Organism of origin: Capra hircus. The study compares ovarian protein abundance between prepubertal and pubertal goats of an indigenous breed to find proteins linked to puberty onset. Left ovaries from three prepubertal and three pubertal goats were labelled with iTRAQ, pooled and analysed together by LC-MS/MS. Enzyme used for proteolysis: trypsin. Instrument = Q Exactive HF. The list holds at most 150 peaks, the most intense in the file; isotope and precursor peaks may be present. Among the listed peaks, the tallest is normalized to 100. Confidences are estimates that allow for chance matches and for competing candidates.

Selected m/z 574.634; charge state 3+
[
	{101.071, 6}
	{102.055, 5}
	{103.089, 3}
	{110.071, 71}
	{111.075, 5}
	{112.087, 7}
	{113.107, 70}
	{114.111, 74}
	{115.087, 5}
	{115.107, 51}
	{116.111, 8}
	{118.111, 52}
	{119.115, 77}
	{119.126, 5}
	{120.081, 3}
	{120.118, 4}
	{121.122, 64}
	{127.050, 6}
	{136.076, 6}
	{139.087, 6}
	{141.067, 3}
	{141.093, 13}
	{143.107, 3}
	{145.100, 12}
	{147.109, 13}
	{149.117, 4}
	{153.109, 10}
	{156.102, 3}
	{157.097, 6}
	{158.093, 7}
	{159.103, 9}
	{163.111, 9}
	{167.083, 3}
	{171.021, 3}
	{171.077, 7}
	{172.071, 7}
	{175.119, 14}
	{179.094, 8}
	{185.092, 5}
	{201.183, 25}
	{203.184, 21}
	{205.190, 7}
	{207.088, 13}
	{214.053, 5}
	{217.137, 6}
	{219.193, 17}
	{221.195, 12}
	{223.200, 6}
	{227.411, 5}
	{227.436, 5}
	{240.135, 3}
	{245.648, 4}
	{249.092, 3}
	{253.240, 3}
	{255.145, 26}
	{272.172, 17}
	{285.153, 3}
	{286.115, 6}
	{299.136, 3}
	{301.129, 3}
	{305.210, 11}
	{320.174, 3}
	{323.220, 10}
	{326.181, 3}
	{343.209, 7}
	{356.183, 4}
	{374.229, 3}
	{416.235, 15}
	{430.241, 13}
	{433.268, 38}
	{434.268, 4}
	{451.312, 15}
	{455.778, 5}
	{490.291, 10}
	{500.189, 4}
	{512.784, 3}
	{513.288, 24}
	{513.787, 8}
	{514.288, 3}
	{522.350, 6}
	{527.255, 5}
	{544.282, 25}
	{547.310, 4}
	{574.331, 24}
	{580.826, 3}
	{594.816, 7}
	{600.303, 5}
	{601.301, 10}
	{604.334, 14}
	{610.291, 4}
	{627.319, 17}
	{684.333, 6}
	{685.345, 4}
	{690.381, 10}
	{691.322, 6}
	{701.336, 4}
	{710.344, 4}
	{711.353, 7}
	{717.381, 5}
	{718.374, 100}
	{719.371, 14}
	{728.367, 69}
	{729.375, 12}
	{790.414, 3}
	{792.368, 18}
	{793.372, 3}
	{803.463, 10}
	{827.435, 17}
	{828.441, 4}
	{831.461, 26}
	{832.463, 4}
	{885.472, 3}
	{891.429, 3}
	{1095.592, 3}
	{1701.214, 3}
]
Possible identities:
1) [iTRAQ8plex]-QGGGNLVTM[Oxidation]NSAPR | 99%
Modifications: an iTRAQ 8-plex tag on the N-terminus and oxidation on M9 | Explained intensity: 63% | Bond coverage: 13 of 13 | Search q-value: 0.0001 | From protein: Amine oxidase (LOC102170459, A0A452G0A7) | Protein positions: 202-215 | Measured neutral mass: 1720.880 Da | Stretches of unproven order: none
Peak annotations: imm. Q at 101.071 | imm. R-NH3 at 112.087 | tag reporter at 113.107 | tag reporter at 114.111 | tag reporter at 115.107 | tag reporter at 116.111 | tag reporter at 118.111 | tag reporter at 119.115 | tag reporter at 120.118 | tag reporter at 121.122 | y1-NH3 at 158.093 | int(GGG) at 172.071 | y1 at 175.119 | y2-NH3 at 255.145 | y2 at 272.172 | int(GNL) at 285.153 | int(GGGN) at 286.115 | cleaved tag at 305.210 | y3-NH3 at 326.181 | y3 at 343.209 | y4 at 430.241 | b1 at 433.268 | b1 isotope at 434.268 | b2 at 490.291 | y5-NH3 at 527.255 | y5 at 544.282 | b3 at 547.310 | b4 at 604.334 | y6-CH4SO at 627.319 | a5 at 690.381 | y6 at 691.322 | b5-NH3 at 701.336 | b5 at 718.374 | b5 isotope at 719.371 | y7-CH4SO at 728.367 | y7-CH4SO isotope at 729.375 | y7 at 792.368 | y7 isotope at 793.372 | a6 at 803.463 | y8-CH4SO at 827.435 | y8-CH4SO isotope at 828.441 | b6 at 831.461 | b6 isotope at 832.463 | y8 at 891.429